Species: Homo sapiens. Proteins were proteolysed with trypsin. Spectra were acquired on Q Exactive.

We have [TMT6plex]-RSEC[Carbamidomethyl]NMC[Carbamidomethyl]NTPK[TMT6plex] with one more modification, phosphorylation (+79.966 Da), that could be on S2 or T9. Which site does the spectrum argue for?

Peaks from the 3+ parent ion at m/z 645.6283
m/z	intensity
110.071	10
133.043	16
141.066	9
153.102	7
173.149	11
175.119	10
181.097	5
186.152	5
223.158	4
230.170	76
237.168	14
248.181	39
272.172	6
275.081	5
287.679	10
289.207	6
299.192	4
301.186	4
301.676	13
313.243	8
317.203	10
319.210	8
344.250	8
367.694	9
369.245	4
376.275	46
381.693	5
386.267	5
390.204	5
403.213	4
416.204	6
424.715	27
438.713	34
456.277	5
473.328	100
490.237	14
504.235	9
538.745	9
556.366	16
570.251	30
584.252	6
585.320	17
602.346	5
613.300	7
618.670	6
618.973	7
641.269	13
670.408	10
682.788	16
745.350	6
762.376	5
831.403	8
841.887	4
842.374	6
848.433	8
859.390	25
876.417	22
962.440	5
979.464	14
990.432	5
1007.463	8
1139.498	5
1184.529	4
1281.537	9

The site is T9, and the peptide is written [TMT6plex]-RSEC[Carbamidomethyl]NMC[Carbamidomethyl]NT[Phospho]PK[TMT6plex]. b3 2+ at 301.676, b5 2+ at 438.713 and b5 at 876.417 can be explained by T9 but not by S2.

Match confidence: near certain, 99%
Peak labels:
  473.328 y2
  230.170 cleaved tag
  376.275 y1
  438.713 b5 2+
  859.390 b5-NH3
  876.417 b5
  585.320 b3-NH3
  133.043 immonium C(cam)
  682.788 b9-H3PO4 2+
  556.366 y3-H3PO4
  979.464 a6
  237.168 y2 2+
  301.676 b3 2+
  641.269 b8 2+
  670.408 y4-H3PO4
  504.235 b6 2+
  1281.537 b8
  1007.463 b6
  584.252 b7 2+
  745.350 b4-NH3
  602.346 b3
  456.277 b2-NH3
  381.693 b4 2+
  762.376 b4
  990.432 b6-NH3
  275.081 int(C[Carbamidomethyl]N)
  386.267 b1